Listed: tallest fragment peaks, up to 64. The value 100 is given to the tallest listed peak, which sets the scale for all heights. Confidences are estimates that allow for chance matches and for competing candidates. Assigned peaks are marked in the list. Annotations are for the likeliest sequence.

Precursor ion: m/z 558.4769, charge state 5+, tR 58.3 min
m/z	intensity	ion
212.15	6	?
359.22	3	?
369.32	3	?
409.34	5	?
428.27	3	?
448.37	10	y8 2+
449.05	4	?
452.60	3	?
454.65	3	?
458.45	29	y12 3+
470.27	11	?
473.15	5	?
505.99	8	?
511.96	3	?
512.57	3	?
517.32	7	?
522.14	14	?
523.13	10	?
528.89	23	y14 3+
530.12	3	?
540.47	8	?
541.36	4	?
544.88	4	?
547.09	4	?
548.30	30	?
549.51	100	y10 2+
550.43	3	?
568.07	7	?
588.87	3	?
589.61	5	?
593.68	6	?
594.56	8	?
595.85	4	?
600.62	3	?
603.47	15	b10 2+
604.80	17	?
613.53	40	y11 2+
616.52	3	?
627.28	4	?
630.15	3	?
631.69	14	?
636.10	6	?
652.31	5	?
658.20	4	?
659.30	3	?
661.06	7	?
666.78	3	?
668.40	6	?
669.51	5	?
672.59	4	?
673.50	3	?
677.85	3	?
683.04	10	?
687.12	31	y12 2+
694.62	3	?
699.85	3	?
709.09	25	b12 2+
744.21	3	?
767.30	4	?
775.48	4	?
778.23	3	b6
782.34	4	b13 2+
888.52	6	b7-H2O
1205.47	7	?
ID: FTLDWDKEVAPNFQSDPESAVHKK
Confidence in the match: highly likely, 90%
Monoisotopic mass: 2787.3504 Da
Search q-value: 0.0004
Measured neutral mass: 2787.348 Da

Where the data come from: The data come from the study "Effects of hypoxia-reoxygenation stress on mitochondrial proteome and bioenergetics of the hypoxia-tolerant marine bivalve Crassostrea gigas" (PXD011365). Material from Magallana gigas was analysed. Conditions of this sample: material: gill mitochondria. Protease: trypsin. For these spectra the fragmentation method was CID. Low-resolution MS/MS; allow 0.5 m/z on fragment masses.